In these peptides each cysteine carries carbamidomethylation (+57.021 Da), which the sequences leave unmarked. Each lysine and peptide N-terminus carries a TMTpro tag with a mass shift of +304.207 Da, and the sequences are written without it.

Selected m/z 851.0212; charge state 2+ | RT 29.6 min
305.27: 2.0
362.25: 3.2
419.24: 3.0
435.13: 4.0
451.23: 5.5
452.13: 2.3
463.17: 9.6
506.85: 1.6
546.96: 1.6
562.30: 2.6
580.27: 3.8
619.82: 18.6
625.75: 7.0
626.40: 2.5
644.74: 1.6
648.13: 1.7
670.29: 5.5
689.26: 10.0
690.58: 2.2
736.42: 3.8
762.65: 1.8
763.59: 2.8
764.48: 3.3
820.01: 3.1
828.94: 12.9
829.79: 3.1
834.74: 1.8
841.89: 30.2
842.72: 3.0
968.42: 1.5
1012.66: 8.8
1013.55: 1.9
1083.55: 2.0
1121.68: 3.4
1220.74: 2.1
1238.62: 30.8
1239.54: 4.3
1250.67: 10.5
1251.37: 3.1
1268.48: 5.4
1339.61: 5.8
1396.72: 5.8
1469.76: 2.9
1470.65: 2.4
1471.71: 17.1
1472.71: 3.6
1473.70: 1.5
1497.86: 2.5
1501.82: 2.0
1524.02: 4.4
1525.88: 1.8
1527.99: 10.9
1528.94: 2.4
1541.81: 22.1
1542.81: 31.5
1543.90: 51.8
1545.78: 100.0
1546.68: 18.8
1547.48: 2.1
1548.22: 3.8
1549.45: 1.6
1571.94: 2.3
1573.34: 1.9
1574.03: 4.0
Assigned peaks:
m/z 362.25: b1
m/z 435.13: a2
m/z 451.23: y1
m/z 452.13: y1 13C
m/z 463.17: b2
m/z 580.27: y2
m/z 619.82: y5^2
m/z 625.75: b6^2
m/z 670.29: y6^2
m/z 689.26: b4
m/z 841.89: precursor-H2O^2
m/z 1012.66: y3
m/z 1013.55: y3 13C
m/z 1121.68: b5
m/z 1220.74: y5-H2O
m/z 1238.62: y5
m/z 1239.54: y5 13C
m/z 1250.67: b6
m/z 1339.61: y6
Putative IDs:
  GTPEKEK [good]
PTMs: only the fixed ones; Elemental formula: C57[13C]21H132N12[15N]6O22; Bonds covered: 5 of 6; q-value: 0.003; Order not shown by the fragments: P3-E4

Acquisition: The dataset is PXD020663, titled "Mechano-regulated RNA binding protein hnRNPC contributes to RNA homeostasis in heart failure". Organism: Homo sapiens. The study asks how extracellular matrix remodelling in heart failure changes the RNA-binding protein hnRNPC, its localisation to the sarcomeric Z-disk, and alternative splicing. The proteomics part uses hnRNPC immunoprecipitation and TMT-labelled quantitative proteomics. Proteolytic enzyme: trypsin. Peptides were fragmented with CID and the spectra were recorded on Orbitrap Fusion Lumos. Fragment masses are of low resolution, good to about 0.5 m/z.